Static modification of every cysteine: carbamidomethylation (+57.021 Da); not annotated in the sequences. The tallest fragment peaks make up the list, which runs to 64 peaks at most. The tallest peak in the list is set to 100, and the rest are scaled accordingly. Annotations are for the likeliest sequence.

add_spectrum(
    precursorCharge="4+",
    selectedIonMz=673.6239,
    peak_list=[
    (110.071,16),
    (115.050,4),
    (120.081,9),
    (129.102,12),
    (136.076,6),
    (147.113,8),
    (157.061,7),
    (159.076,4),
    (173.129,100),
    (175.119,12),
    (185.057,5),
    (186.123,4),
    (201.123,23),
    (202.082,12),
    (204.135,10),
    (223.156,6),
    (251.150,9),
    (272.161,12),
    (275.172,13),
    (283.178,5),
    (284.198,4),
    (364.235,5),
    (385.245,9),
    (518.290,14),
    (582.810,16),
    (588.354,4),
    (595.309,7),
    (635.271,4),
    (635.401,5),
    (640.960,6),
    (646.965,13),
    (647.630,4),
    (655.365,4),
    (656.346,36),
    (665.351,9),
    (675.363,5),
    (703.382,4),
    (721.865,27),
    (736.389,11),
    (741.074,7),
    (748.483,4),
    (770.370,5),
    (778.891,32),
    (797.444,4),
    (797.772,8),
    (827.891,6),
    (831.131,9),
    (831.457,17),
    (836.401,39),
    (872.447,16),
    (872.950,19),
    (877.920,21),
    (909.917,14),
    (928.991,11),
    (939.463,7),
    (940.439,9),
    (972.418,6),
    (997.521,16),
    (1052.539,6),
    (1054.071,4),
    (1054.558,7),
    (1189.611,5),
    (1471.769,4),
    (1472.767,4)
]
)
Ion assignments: 147.113 [y1 +K], 204.135 [y2 +G], 275.172 [y3 +A], 939.463 [y8], 1052.539 [y9 +L], 1189.611 [y10 +H], 595.309 [y10^2], 1471.769 [y13 +PGK], 736.389 [y13^2], 872.447 [y16^2 +GSQ], 928.991 [y17^2 +I], 997.521 [y18^2 +H], 665.351 [y18^3], 1054.071 [y19^2 +I], 797.444 [y22^3 +GIL], 831.131 [y23^3 +T], 201.123 [b2 +SL], 129.102 [y1-H2O], 186.123 [y2-H2O], 173.129 [a2], 272.161 [int LTG], 283.178 [int PGK], 284.198 [int GIL], 364.235 [int LIH], 385.245 [int LTGI], 110.071 [immonium H], 136.076 [immonium Y], 797.772 [y22^3 isotope], 872.950 [y16^2 isotope], 1472.767 [y13 isotope]
Putative IDs:
- SLTGILIHIGSQPGKHLCVYLEAGK | 99%
Molecular formula: C121H199N33O34S
Theoretical neutral mass: 2690.4578 Da
Matched intensity: 50%
Bond coverage: 13 of 24
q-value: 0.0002
Source protein: Laminin subunit alpha-3 (LAMA3, Q16787)
Residues: 3190-3214
Taxon: Homo sapiens
Order taken from the database: S1-L2, G4-L6, G10-Q12, P13-K15, C18-E22

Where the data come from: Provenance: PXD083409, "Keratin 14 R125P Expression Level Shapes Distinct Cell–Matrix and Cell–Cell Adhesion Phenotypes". Sample from Homo sapiens. Sample details: material: integrin adhesion complexes from keratinocytes; time: 72 h culture; extract: DTBP-crosslinked integrin adhesion complex isolation, in-gel trypsin digestion. The proteins were cleaved with trypsin. Instrument = Q Exactive HF.